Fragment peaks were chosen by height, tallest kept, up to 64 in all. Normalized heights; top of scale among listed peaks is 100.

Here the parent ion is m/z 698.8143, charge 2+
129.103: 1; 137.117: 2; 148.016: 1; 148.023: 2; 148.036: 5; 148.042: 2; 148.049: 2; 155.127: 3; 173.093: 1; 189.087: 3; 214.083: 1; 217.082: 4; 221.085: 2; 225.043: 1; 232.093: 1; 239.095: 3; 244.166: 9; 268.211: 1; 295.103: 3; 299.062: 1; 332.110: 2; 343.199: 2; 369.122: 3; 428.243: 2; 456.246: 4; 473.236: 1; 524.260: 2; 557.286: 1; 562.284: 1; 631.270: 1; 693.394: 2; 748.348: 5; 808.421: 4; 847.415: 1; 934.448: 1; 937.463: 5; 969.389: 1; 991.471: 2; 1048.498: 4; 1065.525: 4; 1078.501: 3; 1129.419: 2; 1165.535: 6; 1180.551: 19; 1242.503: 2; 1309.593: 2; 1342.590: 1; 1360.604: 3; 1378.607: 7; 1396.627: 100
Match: SEDQEDK(+8)EC(cam)LK(+8), probability 99%
PTMs: a heavy SILAC label on K7, carbamidomethylation on C9 and a heavy SILAC label on K11 | Theoretical neutral mass: 1395.6159 Da | Mass error: -1.3 ppm | Protein match: Son of sevenless homolog 1 (SOS1, Q07889) | Organism: Homo sapiens | Residues the ladder does not order: none
Fragment assignments: y(1)-H2O = 137.12, y(1) = 155.13, a(2) = 189.09, b(2) = 217.08, y(2) = 268.21, b(3) = 332.11, y(3) = 428.24, y(8)-H2O^2 = 524.26, y(4) = 557.29, y(5) = 693.39, y(6) = 808.42, y(7) = 937.46, b(8) = 969.39, y(8)-NH3 = 1048.50, y(8) = 1065.53, b(9) = 1129.42, y(9) = 1180.55, b(10) = 1242.50, y(10) = 1309.59, p = 1396.63

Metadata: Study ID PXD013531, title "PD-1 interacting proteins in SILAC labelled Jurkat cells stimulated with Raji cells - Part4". The sample was prepared from Homo sapiens. Sample conditions: strain: Jurkat T cells with heavy-labelled Raji B cells; material: PD-1-OST affinity-purified complexes from cell lysate; extract: Strep-Tactin affinity purification. Peptides were generated by digestion with trypsin. The instrument in this experiment was Orbitrap Fusion Lumos. Multiply charged fragments may be listed at their singly charged m/z, since the data were charge-deconvoluted.